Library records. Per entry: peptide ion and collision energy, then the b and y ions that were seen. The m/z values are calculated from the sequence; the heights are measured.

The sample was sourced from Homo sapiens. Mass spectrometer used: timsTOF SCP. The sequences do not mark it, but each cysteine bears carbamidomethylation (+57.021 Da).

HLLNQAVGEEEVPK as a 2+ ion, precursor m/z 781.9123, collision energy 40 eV
(251.150,100) (b(2))
(343.234,62) (y(3))
(364.234,82) (b(3))
(478.277,55) (b(4))
(601.319,65) (y(5))
(606.336,45) (b(5))
(677.373,58) (b(6))
(776.441,72) (b(7))
(787.383,49) (y(7))
(833.463,30) (b(8))
(886.452,54) (y(8))
(957.489,48) (y(9))
(962.505,51) (b(9))
(1085.547,46) (y(10))
(1091.548,62) (b(10))
(1199.590,40) (y(11))
(1220.591,59) (b(11))
(1312.674,32) (y(12))
(1319.659,27) (b(12))

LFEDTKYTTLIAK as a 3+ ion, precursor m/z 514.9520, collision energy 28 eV
(218.150,35) (y(2))
(261.160,33) (b(2))
(331.234,38) (y(3))
(390.202,24) (b(3))
(405.242,3) (y(7)^2)
(444.318,21) (y(4))
(469.289,62) (y(8)^2)
(499.745,39) (b(8)^2)
(519.813,38) (y(9)^2)
(545.366,18) (y(5))
(577.327,15) (y(10)^2)
(606.277,19) (b(5))
(641.848,100) (y(11)^2)
(646.413,45) (y(6))
(715.382,63) (y(12)^2)
(809.477,31) (y(7))
(937.572,26) (y(8))
(1038.619,18) (y(9))
(1153.646,31) (y(10))
(1212.615,20) (b(10))

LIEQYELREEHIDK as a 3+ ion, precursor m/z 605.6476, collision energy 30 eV
(227.175,56) (b(2))
(262.140,61) (y(2))
(375.224,27) (y(3))
(463.738,53) (y(7)^2)
(520.280,4) (y(8)^2)
(584.801,13) (y(9)^2)
(647.340,35) (b(5))
(666.333,67) (y(10)^2)
(730.362,33) (y(11)^2)
(770.368,24) (y(6))
(777.402,45) (b(12)^2)
(794.884,80) (y(12)^2)
(834.915,26) (b(13)^2)
(851.426,100) (y(13)^2)
(1168.596,13) (y(9))

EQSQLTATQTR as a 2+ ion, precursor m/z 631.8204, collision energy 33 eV
(258.108,28) (b(2))
(276.167,19) (y(2))
(404.225,24) (y(3))
(473.199,10) (b(4))
(505.273,38) (y(4))
(576.310,68) (y(5))
(586.283,14) (b(5))
(677.358,100) (y(6))
(790.442,27) (y(7))
(918.500,2) (y(8))
(987.474,13) (b(9))
(1005.532,14) (y(9))

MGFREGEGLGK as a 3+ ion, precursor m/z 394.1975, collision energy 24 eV
(374.240,46) (y(4))
(404.176,55) (b(7)^2)
(423.227,33) (y(8)^2)
(489.229,28) (b(9)^2)
(496.762,62) (y(9)^2)
(517.740,73) (b(10)^2)
(525.272,100) (y(10)^2)
(678.303,49) (b(6))
(845.448,33) (y(8))
(864.367,47) (b(8))

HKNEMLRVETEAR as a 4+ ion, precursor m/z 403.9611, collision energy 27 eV
(246.156,84) (y(2))
(266.161,29) (b(2))
(375.199,53) (y(3))
(377.189,34) (b(6)^2)
(380.204,32) (b(3))
(430.733,78) (y(7)^2)
(455.240,74) (b(7)^2)
(476.246,80) (y(4))
(487.275,78) (y(8)^2)
(509.247,48) (b(4))
(552.795,90) (y(9)^2)
(569.295,70) (b(9)^2)
(605.289,48) (y(5))
(617.316,44) (y(10)^2)
(640.287,51) (b(5))
(674.338,6) (y(11)^2)
(704.357,100) (y(6))
(860.458,15) (y(7))